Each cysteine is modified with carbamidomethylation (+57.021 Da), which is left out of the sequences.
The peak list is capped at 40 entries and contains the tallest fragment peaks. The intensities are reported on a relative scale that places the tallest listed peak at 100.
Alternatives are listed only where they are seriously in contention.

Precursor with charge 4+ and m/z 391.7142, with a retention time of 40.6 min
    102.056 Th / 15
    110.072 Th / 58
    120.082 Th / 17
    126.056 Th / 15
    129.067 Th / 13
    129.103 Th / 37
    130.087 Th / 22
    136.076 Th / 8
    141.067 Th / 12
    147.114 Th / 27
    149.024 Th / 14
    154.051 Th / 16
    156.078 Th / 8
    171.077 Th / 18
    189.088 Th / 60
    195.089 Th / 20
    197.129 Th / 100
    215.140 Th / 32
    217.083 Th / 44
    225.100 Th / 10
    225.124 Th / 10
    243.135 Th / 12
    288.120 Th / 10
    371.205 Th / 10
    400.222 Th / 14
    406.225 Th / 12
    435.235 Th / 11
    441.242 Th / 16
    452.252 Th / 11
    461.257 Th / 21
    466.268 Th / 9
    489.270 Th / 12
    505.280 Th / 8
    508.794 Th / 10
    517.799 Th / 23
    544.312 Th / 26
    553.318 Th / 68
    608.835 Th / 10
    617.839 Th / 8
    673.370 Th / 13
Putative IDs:
  ELSEALTRHGVSHK - almost certain
Modified residues: none | Intensity explained: 65%
Identified fragments:
m/z 147.114: y1
m/z 371.205: y3
m/z 461.257: y8++
m/z 517.799: y9++
m/z 553.318: y10++
m/z 617.839: y11++
m/z 441.242: y12+++
m/z 243.135: b2
m/z 129.103: y1-H2O
m/z 130.087: y1-NH3
m/z 452.252: y8-H2O++
m/z 508.794: y9-H2O++
m/z 544.312: y10-H2O++
m/z 608.835: y11-H2O++
m/z 225.124: b2-H2O
m/z 102.056: a1
m/z 215.140: a2
m/z 189.088: internal-SE-CO
m/z 195.089: internal-HG
m/z 217.083: internal-SE
m/z 225.100: internal-SH
m/z 288.120: internal-SEA
m/z 110.072: immonium H

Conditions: The specimen is from Homo sapiens. Sample conditions: method: Q Exactive, LC-MS/MS. Proteins were digested with trypsin. How were the ions fragmented? By HCD.